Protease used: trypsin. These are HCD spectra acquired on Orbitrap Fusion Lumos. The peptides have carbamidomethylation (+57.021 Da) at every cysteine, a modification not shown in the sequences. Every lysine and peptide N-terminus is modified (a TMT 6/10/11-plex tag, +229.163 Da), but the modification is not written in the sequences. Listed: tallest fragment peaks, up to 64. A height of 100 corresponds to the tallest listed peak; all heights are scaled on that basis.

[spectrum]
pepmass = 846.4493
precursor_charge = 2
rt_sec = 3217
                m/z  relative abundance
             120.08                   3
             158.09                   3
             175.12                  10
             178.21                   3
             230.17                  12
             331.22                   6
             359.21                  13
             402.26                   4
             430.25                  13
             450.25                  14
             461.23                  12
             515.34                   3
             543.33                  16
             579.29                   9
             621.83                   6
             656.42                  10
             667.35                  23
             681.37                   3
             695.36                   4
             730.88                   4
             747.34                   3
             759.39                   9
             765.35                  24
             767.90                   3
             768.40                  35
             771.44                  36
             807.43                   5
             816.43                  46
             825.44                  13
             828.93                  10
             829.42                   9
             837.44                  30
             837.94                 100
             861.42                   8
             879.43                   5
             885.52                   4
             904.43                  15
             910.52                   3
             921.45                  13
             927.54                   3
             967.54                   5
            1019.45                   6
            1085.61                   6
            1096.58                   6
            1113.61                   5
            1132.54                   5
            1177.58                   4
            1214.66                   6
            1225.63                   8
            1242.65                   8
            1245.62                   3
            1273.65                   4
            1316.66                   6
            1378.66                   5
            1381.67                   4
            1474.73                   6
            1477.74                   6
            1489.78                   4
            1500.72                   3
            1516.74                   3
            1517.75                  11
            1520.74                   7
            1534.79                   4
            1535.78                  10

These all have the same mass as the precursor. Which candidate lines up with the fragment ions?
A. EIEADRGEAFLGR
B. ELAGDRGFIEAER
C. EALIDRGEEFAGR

EALIDRGEEFAGR, candidate C.

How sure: 99%
Assignments: 837.94 = precursor-NH3++ | 771.44 = b5+ | 837.44 = precursor-H2O++ | 765.35 = y7+ | 667.35 = y12++ | 543.33 = b3+ | 904.43 = y8-NH3+ | 450.25 = y4+ | 921.45 = y8+ | 359.21 = b1+ | 430.25 = b2+ | 230.17 = whole tag | 461.23 = y8++ | 175.12 = y1+ | 656.42 = b4+ | 579.29 = y5+ | 759.39 = b12++ | 1242.65 = b9+ | 1225.63 = b9-NH3+ | 331.22 = a1+ | 1214.66 = a9+ | 621.83 = b9++ | 1316.66 = y12-NH3+ | 1096.58 = b8-NH3+ | 1085.61 = a8+ | 1019.45 = y9-NH3+ | 1113.61 = b8+ | 1132.54 = y10-NH3+ | 967.54 = b7-NH3+ | 695.36 = b10++ | 730.88 = b11++ | 402.26 = a2+ | 1245.62 = y11-NH3+ | 910.52 = b6-NH3+ | 120.08 = Imm-F | 158.09 = y1-NH3+ | 515.34 = a3+ | 747.34 = y7-H2O+ | 927.54 = b6+